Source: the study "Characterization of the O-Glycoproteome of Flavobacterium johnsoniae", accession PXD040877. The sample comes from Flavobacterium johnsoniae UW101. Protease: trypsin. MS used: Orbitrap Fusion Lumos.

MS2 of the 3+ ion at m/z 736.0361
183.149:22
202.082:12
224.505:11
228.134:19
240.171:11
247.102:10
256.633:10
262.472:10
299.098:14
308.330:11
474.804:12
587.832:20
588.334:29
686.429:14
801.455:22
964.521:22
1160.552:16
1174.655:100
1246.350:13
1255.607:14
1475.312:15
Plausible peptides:
1) INSDASEESVPIYDVLKGNR: 0.90
Modified residues: none
Formula: C94H152N26O35
Monoisotopic mass: 2205.0913 Da
Intensity explained: 58%
Bonds covered: 5 of 19
From protein: Copper-exporting ATPase (Fjoh_2536, A5FGV9)
Location: 308-327
Observed mass: 2205.086 Da
Explained peaks:
183.149:22 = unknown
202.082:12 = internal NS
224.505:11 = unknown
228.134:19 = b2
240.171:11 = unknown
247.102:10 = unknown
256.633:10 = unknown
262.472:10 = unknown
299.098:14 = unknown
308.330:11 = unknown
474.804:12 = unknown
587.832:20 = y10 2+
588.334:29 = y10 2+ M+1
686.429:14 = y6
801.455:22 = y7
964.521:22 = y8
1160.552:16 = unknown
1174.655:100 = y10
1246.350:13 = unknown
1255.607:14 = unknown
1475.312:15 = unknown